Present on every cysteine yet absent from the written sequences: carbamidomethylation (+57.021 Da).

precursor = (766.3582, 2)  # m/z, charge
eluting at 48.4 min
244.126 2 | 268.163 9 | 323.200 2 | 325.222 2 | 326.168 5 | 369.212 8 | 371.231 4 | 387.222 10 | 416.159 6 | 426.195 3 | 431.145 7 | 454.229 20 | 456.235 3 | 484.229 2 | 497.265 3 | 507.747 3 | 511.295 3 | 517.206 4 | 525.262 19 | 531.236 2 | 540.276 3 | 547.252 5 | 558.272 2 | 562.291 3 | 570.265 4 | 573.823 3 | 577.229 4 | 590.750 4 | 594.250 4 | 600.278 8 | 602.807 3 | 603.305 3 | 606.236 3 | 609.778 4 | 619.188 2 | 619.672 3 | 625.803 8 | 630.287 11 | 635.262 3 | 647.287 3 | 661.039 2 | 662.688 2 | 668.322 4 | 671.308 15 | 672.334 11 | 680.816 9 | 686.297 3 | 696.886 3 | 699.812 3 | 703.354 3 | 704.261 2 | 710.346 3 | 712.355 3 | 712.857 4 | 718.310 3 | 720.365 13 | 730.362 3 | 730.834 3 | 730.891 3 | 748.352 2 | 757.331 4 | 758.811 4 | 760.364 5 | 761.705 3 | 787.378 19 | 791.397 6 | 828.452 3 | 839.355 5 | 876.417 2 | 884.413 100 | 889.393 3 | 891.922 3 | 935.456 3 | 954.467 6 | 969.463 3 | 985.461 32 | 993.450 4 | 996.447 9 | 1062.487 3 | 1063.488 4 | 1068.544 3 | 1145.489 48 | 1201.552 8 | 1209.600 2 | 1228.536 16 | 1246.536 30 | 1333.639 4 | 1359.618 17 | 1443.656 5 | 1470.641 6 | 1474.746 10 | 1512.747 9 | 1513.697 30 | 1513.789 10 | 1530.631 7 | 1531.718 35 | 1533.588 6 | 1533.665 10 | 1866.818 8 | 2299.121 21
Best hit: ATLTCTPDFAYGSK
Match confidence: 0.99
Mods: only the fixed ones | Chemical formula: C67H102N16O23S | Calculated mass: 1530.7024 Da | Intensity explained: 45% | Cleavages seen: 9 of 13
Peak identities: 268.163 is b3-H2O, 369.212 is b4-H2O, 387.222 is b4, 454.229 is y4, 484.229 is y9-H2O²⁺, 525.262 is y5, 547.252 is b5, 594.250 is internal PDFAY, 630.287 is b6-H2O, 671.308 is y12-H2O²⁺, 672.334 is y6, 730.834 is y13²⁺, 884.413 is y8, 985.461 is y9, 1145.489 is y10, 1228.536 is y11-H2O, 1246.536 is y11, 1359.618 is y12

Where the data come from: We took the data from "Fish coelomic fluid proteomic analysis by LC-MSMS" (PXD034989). Digestion: trypsin. The mass spectrometer was timsTOF Pro.